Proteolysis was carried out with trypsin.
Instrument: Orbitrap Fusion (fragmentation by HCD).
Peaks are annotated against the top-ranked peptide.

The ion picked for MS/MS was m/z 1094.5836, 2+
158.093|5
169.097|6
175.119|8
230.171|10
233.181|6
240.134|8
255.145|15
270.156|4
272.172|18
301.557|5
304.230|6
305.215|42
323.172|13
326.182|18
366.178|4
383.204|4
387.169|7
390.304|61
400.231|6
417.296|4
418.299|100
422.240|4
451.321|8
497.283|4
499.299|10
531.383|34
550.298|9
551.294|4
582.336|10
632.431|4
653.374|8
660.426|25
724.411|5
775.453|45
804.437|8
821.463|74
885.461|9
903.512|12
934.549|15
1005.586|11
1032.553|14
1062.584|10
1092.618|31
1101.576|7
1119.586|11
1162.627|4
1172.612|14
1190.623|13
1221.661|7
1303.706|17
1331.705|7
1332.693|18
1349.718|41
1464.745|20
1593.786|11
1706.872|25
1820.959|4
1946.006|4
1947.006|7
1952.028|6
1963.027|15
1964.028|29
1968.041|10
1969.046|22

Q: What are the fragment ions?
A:
* 158.09 = y1-17
* 169.10 = internal-PA
* 175.12 = y1
* 240.13 = internal-PAA
* 255.15 = y2-17
* 272.17 = y2
* 305.22 = intact tag
* 383.20 = y3-17
* 387.17 = internal-PAAM[Oxidation]
* 390.30 = a1
* 400.23 = y3
* 418.30 = b1
* 499.30 = y4
* 531.38 = b2
* 582.34 = y5-64
* 632.43 = a3
* 653.37 = y6-64
* 660.43 = b3
* 724.41 = y7-64
* 775.45 = b4
* 821.46 = y8-64
* 885.46 = y8
* 903.51 = b5
* 934.55 = y9-64
* 1005.59 = y10-64
* 1032.55 = b6
* 1062.58 = p-64^2
* 1092.62 = y11-64
* 1101.58 = b7-18
* 1119.59 = b7
* 1162.63 = a8
* 1172.61 = b8-18
* 1190.62 = b8
* 1221.66 = y12-64
* 1303.71 = b9
* 1349.72 = y13-64
* 1464.75 = y14-64
* 1593.79 = y15-64
* 1706.87 = y16-64

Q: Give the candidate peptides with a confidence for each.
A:
* [TMTpro]-ILEDQESALPAAM[Oxidation]VQPR (0.99)